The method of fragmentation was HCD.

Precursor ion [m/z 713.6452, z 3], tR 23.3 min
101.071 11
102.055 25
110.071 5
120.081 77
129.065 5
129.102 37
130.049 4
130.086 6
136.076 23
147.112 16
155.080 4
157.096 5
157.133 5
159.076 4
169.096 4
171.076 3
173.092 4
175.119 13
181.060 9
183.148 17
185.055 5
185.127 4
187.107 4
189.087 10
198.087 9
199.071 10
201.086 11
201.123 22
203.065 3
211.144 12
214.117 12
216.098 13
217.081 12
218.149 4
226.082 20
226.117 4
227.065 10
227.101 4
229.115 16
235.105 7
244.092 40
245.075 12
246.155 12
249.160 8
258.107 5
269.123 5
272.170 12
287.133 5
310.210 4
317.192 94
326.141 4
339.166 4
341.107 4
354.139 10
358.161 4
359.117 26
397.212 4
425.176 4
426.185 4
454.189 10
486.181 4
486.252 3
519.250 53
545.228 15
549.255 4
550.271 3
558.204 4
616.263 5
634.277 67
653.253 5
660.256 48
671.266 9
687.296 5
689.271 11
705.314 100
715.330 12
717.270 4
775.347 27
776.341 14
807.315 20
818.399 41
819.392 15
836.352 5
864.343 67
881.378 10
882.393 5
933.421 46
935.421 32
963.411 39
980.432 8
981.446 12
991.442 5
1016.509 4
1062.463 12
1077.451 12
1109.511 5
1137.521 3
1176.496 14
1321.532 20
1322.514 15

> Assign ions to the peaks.
y2 +RA: 246.155
y3 +A: 317.192
y5 +SD: 519.250
y6 +D: 634.277
y7 +A: 705.314
y8 +L: 818.399
y9 +D: 933.421
y10 +E: 1062.463
y11 +N: 1176.496
b5: 545.228
b6 +D: 660.256
b7 +F: 807.315
b8 +G: 864.343
b9 +V: 963.411
b10 +N: 1077.451
b12 +ED: 1321.532
y6-H2O: 616.263
y7-H2O: 687.296
a8: 836.352
a9: 935.421
internal GV-CO: 129.102
internal GV: 157.096
internal LA-CO: 157.133
internal DS-H2O: 185.055
internal LA: 185.127
internal SE-CO: 189.087
internal SE-H2O: 199.071
internal DL-CO: 201.123
internal DS: 203.065
internal VN: 214.117
internal NE-CO: 216.098
internal SE: 217.081
internal NE-H2O: 226.082
internal ED-H2O: 227.065
internal DL: 229.115
internal NE: 244.092
internal ED: 245.075
internal NED-H2O: 341.107
internal EDL: 358.161
internal NED: 359.117
E immonium: 102.055
F immonium: 120.081

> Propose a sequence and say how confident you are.
GDRSEDFGVNEDLADSDARA
P(correct): 99%
Next best: none

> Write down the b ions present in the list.
b5, b6, b7, b8, b9, b10 and b12.

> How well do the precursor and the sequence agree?
A theoretical m/z of 713.6456 puts the error at -0.5 ppm.

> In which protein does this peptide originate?
Annexin A1 (ANXA1, P04083), residues 186 to 205.